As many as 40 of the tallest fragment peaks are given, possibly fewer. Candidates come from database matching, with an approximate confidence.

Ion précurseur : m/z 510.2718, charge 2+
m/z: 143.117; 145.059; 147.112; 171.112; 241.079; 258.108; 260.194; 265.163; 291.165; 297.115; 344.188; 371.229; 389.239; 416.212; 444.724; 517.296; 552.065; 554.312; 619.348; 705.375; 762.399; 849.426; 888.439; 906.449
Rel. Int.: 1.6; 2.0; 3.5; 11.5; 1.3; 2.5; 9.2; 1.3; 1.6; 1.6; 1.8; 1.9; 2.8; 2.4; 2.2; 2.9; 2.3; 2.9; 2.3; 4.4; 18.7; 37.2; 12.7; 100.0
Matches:
  IGSGSTQEIK (confidence 0.99)
Formula: C42H74N12O17
Precursor error: -0.4 ppm
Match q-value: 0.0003
Neutral mass: 1018.529 Da
Order taken from the database: S5-T6
Labelled peaks: 143.117 -> a2, 145.059 -> int(GS), 147.112 -> y1, 171.112 -> b2, 258.108 -> int(QE), 260.194 -> y2, 344.188 -> y6-H2O^2+, 371.229 -> y3-H2O, 389.239 -> y3, 416.212 -> y8-H2O^2+, 444.724 -> y9-H2O^2+, 517.296 -> y4, 705.375 -> y6, 762.399 -> y7, 849.426 -> y8, 888.439 -> y9-H2O, 906.449 -> y9

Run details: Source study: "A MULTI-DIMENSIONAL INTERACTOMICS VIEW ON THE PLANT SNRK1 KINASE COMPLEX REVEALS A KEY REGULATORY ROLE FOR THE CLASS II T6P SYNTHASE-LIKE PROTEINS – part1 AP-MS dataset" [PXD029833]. Species: Arabidopsis thaliana. Proteins were digested with trypsin.